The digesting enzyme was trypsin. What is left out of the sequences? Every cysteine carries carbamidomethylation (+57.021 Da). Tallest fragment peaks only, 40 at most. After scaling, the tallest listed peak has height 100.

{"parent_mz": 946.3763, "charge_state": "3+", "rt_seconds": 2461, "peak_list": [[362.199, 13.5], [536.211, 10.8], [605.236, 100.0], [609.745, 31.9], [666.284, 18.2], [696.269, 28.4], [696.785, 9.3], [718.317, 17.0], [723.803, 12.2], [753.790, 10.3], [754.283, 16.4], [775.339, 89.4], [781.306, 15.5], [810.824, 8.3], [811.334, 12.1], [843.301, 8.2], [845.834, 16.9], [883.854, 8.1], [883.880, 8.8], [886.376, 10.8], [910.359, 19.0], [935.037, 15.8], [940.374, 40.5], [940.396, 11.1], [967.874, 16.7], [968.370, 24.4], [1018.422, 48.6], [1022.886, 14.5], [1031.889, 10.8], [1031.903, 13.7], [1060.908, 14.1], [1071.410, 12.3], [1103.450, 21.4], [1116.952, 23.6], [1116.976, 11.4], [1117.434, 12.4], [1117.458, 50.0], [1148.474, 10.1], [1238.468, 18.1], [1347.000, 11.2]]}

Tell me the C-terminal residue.
K, that is, lysine.

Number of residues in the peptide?
The peptide has 22 residues.

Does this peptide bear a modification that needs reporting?
Yes, as follows: phosphorylation on Y6 and phosphorylation on Y19.

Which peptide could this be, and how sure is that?
EAQRDY[+79.9663]LDFLDDEEDQGIY[+79.9663]QSK (high, 99%)

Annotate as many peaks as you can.
362.199: y_3
605.236: y_4
718.317: y_5
775.339: y_6
1018.422: y_8
696.269: y_11++
753.790: y_12++
883.854: y_14++
843.301: b_6
1071.410: b_8
536.211: b_8++
609.745: b_9++
666.284: b_10++
723.803: b_11++
781.306: b_12++
845.834: b_13++
910.359: b_14++
967.874: b_15++
1031.903: b_16++
1116.952: b_18++
1238.468: b_19++
886.376: y_7-NH3
1022.886: b_16-H2O++
940.374: parent-H2O+++
968.370: b_15++ isotope
1117.458: b_18++ isotope